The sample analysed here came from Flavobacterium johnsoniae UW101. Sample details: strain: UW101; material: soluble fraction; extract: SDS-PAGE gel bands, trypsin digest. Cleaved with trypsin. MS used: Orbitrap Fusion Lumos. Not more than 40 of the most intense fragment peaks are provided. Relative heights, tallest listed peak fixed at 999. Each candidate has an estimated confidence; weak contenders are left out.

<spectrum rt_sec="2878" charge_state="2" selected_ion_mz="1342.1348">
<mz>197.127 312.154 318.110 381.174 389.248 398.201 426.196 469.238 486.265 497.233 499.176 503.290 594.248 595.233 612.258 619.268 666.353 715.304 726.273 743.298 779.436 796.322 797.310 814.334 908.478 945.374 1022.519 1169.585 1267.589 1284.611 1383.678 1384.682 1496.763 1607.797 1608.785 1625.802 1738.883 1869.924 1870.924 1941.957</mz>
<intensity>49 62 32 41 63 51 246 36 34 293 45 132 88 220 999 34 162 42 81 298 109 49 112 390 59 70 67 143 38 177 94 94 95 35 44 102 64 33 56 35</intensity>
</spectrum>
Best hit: (+26)-LGDNADMAMIELVDFNELYNGGKK, 90%
Modified residues: an acetaldehyde adduct on the N-terminus
Intensity explained: 97%
Protein match: Large ribosomal subunit protein bL17 (rplQ, A5FN14)
Species: Flavobacterium johnsoniae
Precursor neutral mass: 2682.255 Da
Fragment annotation: y4 at 389.248, y5 at 503.290, y6 at 666.353, y7 at 779.436, y8 at 908.478, y9 at 1022.519, y10 at 1169.585, y11 at 1284.611, y12 at 1383.678, y13 at 1496.763, y14 at 1625.802, y15 at 1738.883, y16 at 1869.924, b2 at 197.127, b3 at 312.154, b4 at 426.196, b5 at 497.233, b6 at 612.258, b7 at 743.298, b8 at 814.334, b9 at 945.374, y5-NH3 at 486.265, y11-NH3 at 1267.589, y14-H2O at 1607.797, y14-NH3 at 1608.785, b6-H2O at 594.248, b6-NH3 at 595.233, b7-NH3 at 726.273, b8-H2O at 796.322, b8-NH3 at 797.310, a4 at 398.201, a5 at 469.238, a7 at 715.304, internal-ADM at 318.110, y12 isotope at 1384.682, y16 isotope at 1870.924